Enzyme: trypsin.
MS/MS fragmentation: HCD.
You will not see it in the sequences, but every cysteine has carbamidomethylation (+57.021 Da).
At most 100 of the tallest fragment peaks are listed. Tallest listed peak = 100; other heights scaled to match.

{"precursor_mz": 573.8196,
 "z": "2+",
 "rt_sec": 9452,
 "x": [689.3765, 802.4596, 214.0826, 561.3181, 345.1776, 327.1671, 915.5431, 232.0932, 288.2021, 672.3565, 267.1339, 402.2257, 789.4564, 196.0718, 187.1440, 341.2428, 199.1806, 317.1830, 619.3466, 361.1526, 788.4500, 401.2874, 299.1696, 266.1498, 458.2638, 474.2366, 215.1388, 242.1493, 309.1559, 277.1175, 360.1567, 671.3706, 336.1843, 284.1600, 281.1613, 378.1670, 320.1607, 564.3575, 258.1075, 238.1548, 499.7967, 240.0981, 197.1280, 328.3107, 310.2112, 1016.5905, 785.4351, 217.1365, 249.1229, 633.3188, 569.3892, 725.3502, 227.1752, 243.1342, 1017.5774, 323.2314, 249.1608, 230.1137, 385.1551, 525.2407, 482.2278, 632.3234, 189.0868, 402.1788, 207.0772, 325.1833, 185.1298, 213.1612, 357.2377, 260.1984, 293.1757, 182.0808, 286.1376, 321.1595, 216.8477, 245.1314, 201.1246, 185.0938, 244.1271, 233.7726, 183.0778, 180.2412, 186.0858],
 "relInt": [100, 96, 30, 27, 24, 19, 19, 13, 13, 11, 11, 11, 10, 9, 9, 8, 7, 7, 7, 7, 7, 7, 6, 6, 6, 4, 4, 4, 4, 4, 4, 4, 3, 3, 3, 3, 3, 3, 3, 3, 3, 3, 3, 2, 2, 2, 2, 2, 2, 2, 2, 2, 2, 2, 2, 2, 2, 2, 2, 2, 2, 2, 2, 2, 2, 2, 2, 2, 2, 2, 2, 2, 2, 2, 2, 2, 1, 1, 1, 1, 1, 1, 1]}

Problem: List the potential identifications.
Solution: {"[+43.0058]-STLIQCLIR": "99%"}

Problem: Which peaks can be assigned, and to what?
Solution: 288.2021 y_2 +IR, 401.2874 y_3 +L, 561.3181 y_4 +C, 281.1613 y_4++, 689.3765 y_5 +Q, 802.4596 y_6 +I, 915.5431 y_7 +L, 1016.5905 y_8 +T, 232.0932 b_2 +[+43.0058]-ST, 345.1776 b_3 +L, 458.2638 b_4 +I, 672.3565 y_5-NH3, 785.4351 y_6-NH3, 499.7967 y_8-H2O++, 214.0826 b_2-H2O, 327.1671 b_3-H2O, 317.1830 a_3, 187.1440 TL-CO internal, 197.1280 TL-H2O internal, 199.1806 LI-CO internal, 215.1388 TL internal, 227.1752 LI internal, 242.1493 IQ internal, 402.1788 IQC internal

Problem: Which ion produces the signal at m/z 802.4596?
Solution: What appears at m/z 802.4596 is y_6, namely the last 6 residues (IQCLIR), charge 1+.

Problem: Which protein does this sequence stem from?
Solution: Ribosome biogenesis protein BMS1 homolog (BMS1, Q14692), residues 96 to 104.

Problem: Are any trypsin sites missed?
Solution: The peptide contains none.